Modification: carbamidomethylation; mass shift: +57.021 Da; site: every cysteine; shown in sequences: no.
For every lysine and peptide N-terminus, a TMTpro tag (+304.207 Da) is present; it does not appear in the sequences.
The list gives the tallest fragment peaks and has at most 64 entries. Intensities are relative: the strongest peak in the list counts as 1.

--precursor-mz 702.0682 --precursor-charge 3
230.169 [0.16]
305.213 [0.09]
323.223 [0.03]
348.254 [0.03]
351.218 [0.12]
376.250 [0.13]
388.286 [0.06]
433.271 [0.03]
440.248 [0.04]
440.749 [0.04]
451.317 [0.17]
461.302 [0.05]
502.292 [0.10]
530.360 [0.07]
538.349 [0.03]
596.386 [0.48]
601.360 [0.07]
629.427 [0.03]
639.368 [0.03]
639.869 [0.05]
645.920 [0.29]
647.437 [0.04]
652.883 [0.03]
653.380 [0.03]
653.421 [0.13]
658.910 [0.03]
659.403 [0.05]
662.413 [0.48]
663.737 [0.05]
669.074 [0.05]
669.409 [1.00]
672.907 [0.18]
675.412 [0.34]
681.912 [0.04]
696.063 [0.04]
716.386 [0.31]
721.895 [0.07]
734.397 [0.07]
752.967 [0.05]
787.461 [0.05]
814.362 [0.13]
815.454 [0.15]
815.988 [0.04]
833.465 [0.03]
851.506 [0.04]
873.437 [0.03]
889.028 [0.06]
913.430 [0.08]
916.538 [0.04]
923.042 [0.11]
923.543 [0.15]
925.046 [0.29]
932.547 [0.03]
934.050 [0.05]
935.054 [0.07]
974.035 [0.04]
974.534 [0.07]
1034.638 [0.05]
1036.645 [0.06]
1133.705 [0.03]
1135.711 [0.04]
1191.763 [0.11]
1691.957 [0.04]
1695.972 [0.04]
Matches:
1. AGS(+79.97)VDVPKPNK: almost certain
Error: -4.0 ppm | Backbone bonds with an ion: 7 of 10 | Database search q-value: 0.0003 | Measured neutral mass: 2103.183 Da | Order not fixed by the main ion series: V4-D5, P7-K8, P9-N10
Marked peaks:
cleaved tag	305.213
a1	348.254
b1	376.250
b2	433.271
y1	451.317
b3-H3PO4	502.292
internal PK	530.360
y5²⁺	596.386
b4-H3PO4	601.360
internal VPK	629.427
y6²⁺	645.920
y3	662.413
precursor-H3PO4³⁺	669.409
b8-H3PO4²⁺	672.907
precursor-H2O³⁺	696.063
b5-H3PO4	716.386
b8²⁺	721.895
y8²⁺	752.967
b5	814.362
b6-H3PO4	815.454
y10-H3PO4²⁺	815.988
b6	913.430
y5	1191.763

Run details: Sample conditions: fraction: 6. The peptides come from proteins digested with trypsin. Peptide fragmentation: HCD.